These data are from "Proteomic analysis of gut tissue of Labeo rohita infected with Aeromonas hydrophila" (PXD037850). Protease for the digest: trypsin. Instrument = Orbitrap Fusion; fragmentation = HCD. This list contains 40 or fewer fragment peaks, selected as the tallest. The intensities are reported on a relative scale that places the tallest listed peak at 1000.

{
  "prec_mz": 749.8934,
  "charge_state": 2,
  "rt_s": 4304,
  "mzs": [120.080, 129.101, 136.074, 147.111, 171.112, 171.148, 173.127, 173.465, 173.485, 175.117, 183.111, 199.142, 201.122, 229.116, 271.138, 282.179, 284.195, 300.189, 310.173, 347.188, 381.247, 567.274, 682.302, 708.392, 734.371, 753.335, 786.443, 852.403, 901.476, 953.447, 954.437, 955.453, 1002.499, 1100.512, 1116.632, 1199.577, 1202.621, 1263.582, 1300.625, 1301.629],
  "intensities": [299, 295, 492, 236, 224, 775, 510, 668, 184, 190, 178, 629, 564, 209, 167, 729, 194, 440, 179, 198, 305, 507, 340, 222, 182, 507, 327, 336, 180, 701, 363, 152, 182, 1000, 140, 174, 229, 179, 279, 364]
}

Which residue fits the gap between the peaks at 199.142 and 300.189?
The gap equals 101.047 and corresponds to threonine (T), which has a residue mass of 101.048.

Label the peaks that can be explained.
147.111 (y1) | 347.188 (y3) | 567.274 (y5) | 682.302 (y6) | 753.335 (y7) | 852.403 (y8) | 953.447 (y9) | 1100.512 (y10) | 1199.577 (y11) | 1300.625 (y12) | 199.142 (b2) | 300.189 (b3) | 129.101 (y1-H2O) | 282.179 (b3-H2O) | 381.247 (b4-H2O) | 171.148 (a2) | 171.112 (internal VA) | 173.127 (internal VT-CO) | 183.111 (internal VT-H2O) | 201.122 (internal VT) | 120.080 (immonium F) | 136.074 (immonium Y) | 1301.629 (y12 M+1)

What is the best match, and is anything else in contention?
VVTVFTVADGYAEK, high

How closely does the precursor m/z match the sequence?
The mass error is +0.5 ppm, as the calculated m/z is 749.8930.